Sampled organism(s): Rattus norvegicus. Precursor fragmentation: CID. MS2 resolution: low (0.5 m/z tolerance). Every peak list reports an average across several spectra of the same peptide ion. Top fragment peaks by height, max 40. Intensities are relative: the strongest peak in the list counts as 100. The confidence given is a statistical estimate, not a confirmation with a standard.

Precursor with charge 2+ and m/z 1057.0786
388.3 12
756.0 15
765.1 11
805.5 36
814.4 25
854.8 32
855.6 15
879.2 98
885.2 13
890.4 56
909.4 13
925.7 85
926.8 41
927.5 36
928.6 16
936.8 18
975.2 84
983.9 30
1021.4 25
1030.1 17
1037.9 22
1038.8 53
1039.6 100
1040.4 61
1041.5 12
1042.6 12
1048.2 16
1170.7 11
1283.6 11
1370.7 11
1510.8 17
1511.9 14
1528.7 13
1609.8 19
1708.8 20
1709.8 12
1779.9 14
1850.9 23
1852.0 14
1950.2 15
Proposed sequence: QLDEVSASIDALREVVAAVK
Probability correct: 90%
Modifications: none; Molecular formula: C91H157N25O32; Theoretical neutral mass: 2112.1426 Da; Share of listed intensity explained: 49%; From protein: 2-Hydroxyacid oxidase 2 (Hao2, Q07523); Species: Rattus norvegicus
Peak assignments:
388.3 → y4
1170.7 → y11
1283.6 → y12 +I
1370.7 → y13 +S
1528.7 → y15 +SA
765.1 → y15²⁺
879.2 → y17²⁺ +EV
936.8 → y18²⁺ +D
927.5 → y18-H2O²⁺
1609.8 → b15-NH3
1708.8 → b16-NH3
1779.9 → b17-NH3
1850.9 → b18-NH3
1950.2 → b19-NH3
975.2 → b19-H2O²⁺
814.4 → y16²⁺ or b15²⁺
925.7 → b18-H2O²⁺ or b9-H2O
1510.8 → b14-NH3 or y15-H2O
1048.2 → p-H2O²⁺
1709.8 → b16-NH3 13C
1852.0 → b18-NH3 13C